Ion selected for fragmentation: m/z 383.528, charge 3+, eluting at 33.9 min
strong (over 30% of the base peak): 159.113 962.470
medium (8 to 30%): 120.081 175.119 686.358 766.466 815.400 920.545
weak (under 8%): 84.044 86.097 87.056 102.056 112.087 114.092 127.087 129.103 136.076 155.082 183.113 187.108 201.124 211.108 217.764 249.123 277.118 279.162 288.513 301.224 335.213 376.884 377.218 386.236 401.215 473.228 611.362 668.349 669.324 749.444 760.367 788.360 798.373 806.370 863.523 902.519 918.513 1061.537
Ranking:
1. SVFEERPER (prob. 99%)
PTMs: none
Calculated mass: 1147.5622 Da
Intensity explained: 67%
Protein match: Uncharacterized protein C8orf76 (C8orf76, Q96K31)
Location: 15-23
Species: Homo sapiens
Neutral mass: 1147.562 Da
Peak identities:
84.04	Imm-E-H2O
102.06	Imm-E
112.09	Imm-R-NH3
120.08	Imm-F
159.11	a2+
175.12	y1+
187.11	b2+
249.12	int(FE-CO)
277.12	int(FE)
279.16	y4++
401.22	y3+
473.23	y7-NH3++
668.35	y5-H2O+
686.36	y5+
798.37	y6-NH3+
815.40	y6+
962.47	y7+
1061.54	y8+

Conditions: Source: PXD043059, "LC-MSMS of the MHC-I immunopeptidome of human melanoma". Biological source: Homo sapiens. Tissue or cell lysis in CHAPS buffer, MHC I immunoprecipitation with W6/32 antibody beads, acid elution, C18 stage-tip peptide isolation; nanoLC-MS/MS on Orbitrap (Q Exactive HF / HF-X), positive mode, data-dependent acquisition. Take into account that no protease digestion was applied to these peptides.